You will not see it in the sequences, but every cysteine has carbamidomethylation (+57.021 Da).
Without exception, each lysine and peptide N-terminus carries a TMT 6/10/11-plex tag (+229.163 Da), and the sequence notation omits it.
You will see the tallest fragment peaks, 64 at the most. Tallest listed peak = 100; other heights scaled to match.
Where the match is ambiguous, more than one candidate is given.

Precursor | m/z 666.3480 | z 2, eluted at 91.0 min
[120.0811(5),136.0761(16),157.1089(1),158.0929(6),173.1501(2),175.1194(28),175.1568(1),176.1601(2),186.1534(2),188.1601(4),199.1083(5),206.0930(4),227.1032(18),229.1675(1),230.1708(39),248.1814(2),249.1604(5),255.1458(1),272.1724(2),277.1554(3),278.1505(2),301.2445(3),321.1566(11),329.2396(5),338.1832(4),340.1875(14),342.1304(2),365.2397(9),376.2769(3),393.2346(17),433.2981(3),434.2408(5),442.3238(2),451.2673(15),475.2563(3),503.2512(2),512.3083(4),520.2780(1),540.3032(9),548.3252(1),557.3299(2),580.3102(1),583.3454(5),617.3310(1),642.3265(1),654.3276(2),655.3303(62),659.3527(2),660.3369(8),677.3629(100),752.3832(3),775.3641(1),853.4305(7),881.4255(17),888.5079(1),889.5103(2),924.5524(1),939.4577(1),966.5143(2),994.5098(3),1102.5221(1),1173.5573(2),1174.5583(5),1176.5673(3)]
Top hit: YFDPELYR (0.99)
Elemental formula: C61[13C]4H91N12[15N]O17; Matched intensity: 86%; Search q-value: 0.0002; Species: Mus musculus; Precursor neutral mass: 1330.681 Da; Residues the ladder does not order: none
Peak labels: imm F = 120.08, imm Y = 136.08, y_1-H2O = 157.11, y_1-NH3 = 158.09, y_1 = 175.12, internal PE-CO = 199.11, internal PE = 227.10, tag ion = 230.17, internal LY-CO = 249.16, internal LY = 277.16, y_2-NH3 = 321.16, y_2 = 338.18, internal PEL = 340.19, internal DPE = 342.13, a_1 = 365.24, b_1 = 393.23, y_3-NH3 = 434.24, y_3 = 451.27, internal PELY = 503.25, a_2 = 512.31, b_2 = 540.30, y_4 = 580.31, b_3 = 655.33, y_5-H2O = 659.35, y_5-NH3 = 660.34, y_5 = 677.36, b_4 = 752.38, y_6-NH3 = 775.36, a_5 = 853.43, b_5 = 881.43, y_7 = 939.46, a_6 = 966.51, b_6 = 994.51

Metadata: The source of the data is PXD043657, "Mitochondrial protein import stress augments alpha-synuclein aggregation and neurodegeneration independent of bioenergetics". The origin of the sample is Mus musculus. The sample: material: spinal cord, Triton X-100 insoluble fraction; extract: 0.5% Triton X-100 insoluble fraction. The proteins underwent trypsin digestion. Data acquired on Orbitrap Fusion Lumos.